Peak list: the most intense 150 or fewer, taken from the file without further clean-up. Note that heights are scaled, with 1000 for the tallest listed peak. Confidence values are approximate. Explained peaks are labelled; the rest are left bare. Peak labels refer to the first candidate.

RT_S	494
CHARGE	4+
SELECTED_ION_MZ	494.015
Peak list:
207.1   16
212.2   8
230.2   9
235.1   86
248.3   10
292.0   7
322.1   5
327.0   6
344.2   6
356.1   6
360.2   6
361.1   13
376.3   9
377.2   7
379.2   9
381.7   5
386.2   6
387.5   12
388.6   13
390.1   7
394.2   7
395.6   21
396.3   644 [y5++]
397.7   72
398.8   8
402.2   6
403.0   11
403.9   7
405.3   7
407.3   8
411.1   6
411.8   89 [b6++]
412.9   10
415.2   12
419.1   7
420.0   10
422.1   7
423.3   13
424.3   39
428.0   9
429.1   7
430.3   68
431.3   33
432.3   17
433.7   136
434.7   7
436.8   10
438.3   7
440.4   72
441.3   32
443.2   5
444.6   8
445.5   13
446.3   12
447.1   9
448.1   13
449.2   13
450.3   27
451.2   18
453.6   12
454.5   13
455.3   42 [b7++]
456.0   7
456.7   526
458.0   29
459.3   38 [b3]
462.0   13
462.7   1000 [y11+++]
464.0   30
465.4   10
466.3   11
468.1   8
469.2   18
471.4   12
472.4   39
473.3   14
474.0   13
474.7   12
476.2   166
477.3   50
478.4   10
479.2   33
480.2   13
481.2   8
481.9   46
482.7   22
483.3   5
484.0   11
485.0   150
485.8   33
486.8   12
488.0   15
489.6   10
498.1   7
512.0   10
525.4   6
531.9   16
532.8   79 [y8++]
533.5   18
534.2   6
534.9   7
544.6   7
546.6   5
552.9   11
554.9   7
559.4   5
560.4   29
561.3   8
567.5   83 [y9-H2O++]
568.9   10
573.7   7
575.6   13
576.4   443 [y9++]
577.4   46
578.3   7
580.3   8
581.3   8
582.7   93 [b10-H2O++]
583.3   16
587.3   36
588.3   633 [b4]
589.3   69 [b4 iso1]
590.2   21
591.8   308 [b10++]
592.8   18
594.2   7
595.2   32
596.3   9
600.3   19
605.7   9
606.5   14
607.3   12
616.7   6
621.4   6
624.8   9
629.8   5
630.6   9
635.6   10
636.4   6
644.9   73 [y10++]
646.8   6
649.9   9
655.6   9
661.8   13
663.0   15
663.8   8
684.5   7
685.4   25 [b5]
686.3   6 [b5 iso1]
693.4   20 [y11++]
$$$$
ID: [TMT6plex]-GTAEPHSASDAGMK[TMT6plex]R
Assignment confidence: 0.99
Bond coverage: 6 of 14; Precursor neutral mass: 1972.031 Da

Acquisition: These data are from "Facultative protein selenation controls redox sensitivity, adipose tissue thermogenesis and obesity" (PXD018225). Source species: Mus musculus. The digestion used trypsin. Spectra from LTQ Orbitrap Velos, fragmentation method CID. Low-resolution MS/MS; allow 0.5 m/z on fragment masses.